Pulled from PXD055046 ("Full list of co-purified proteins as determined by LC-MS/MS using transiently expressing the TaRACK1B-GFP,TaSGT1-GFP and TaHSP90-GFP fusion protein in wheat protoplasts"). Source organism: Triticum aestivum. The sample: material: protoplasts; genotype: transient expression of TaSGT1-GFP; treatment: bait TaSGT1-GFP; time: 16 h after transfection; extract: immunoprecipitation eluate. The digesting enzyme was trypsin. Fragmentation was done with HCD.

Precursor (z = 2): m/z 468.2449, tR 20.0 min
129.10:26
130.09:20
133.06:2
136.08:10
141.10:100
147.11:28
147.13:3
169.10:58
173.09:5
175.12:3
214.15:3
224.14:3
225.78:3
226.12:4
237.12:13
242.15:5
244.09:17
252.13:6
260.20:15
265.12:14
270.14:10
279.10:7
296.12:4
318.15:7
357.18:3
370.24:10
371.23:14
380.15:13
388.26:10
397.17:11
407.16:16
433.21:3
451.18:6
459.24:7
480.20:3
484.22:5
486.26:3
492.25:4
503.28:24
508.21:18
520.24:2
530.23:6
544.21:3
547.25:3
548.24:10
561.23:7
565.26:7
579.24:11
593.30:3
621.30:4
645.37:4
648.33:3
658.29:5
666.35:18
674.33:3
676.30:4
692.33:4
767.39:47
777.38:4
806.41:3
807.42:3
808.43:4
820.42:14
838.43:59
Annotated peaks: 147.11 [y_1 +K], 260.20 [y_2 +I], 388.26 [y_3 +Q], 503.28 [y_4 +D], 666.35 [y_5 +Y], 767.39 [y_6 +T], 838.43 [y_7 +A], 169.10 [b_2 +PA], 270.14 [b_3 +T], 433.21 [b_4 +Y], 548.24 [b_5 +D], 676.30 [b_6 +Q], 129.10 [y_1-H2O], 130.09 [y_1-NH3], 370.24 [y_3-H2O], 371.23 [y_3-NH3], 486.26 [y_4-NH3], 820.42 [y_7-H2O], 252.13 [b_3-H2O], 530.23 [b_5-H2O], 658.29 [b_6-H2O], 141.10 [a_2], 242.15 [a_3], 520.24 [a_5], 459.24 [p-H2O²⁺], 173.09 [internal AT], 237.12 [internal TY-CO], 244.09 [internal DQ], 265.12 [internal TY], 279.10 [internal YD], 357.18 [internal DQI], 380.15 [internal TYD], 407.16 [internal YDQ], 451.18 [internal ATYD], 508.21 [internal TYDQ], 136.08 [immonium Y]
Call: PATYDQIK [secure]
Calculated monoisotopic mass: 934.4760 Da; Precursor error: -0.8 ppm; Intensity explained: 84%; Backbone bonds with an ion: 7 of 7; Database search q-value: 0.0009; Neutral mass: 934.475 Da; Residues the ladder does not order: none